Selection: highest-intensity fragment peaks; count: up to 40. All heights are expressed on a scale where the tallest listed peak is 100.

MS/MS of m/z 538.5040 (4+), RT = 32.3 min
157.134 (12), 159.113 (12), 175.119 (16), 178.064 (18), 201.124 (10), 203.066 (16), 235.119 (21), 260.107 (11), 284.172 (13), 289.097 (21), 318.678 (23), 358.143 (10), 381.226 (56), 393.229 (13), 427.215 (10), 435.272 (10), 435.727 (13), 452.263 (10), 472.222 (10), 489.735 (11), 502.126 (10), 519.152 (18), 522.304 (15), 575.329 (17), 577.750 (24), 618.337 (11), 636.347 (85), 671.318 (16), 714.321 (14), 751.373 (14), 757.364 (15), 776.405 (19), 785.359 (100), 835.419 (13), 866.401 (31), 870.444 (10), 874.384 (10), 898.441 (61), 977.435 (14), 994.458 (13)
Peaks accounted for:
* 284.172 = y2+
* 381.226 = y3+
* 452.263 = y4+
* 636.347 = y6+
* 318.678 = y6++
* 751.373 = y7+
* 866.401 = y8+
* 994.458 = y9+
* 577.750 = y10++
* 393.229 = b4+
* 671.318 = b6+
* 785.359 = b7+
* 898.441 = b8+
* 618.337 = y6-H2O+
* 977.435 = y9-NH3+
* 157.134 = a2+
* 757.364 = a7+
* 870.444 = a8+
* 235.119 = int. PH
* 260.107 = int. VC[+57.0215]
* 289.097 = int. C[+57.0215]Q
* 519.152 = int. C[+57.0215]QDD
Proposed sequence: ALAHYDNIVC[+57.0215]QDDPSAPHK
Est. probability: 99%
Next best: none close
Mods: carbamidomethylation on C10
Chemical formula: C92H139N27O31S
Monoisotopic mass: 2149.9851 Da
Error: +0.8 ppm
Bonds covered: 12 of 18
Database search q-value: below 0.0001
Organism: Mus musculus
Neutral mass: 2149.987 Da

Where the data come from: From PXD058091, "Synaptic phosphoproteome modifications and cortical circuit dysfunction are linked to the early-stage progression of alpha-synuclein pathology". The sample comes from Mus musculus. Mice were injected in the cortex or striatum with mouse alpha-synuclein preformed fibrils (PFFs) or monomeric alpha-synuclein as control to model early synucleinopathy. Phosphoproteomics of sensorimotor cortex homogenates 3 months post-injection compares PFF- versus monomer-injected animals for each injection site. Recorded for this sample: strain: C57; material: sensorimotor cortex homogenate; treatment: alpha-synuclein preformed fibrils; time: 3 months post-injection; extract: phosphopeptide enrichment (PolyMAC). The sample was digested using trypsin. Acquired on Orbitrap Fusion Lumos with HCD.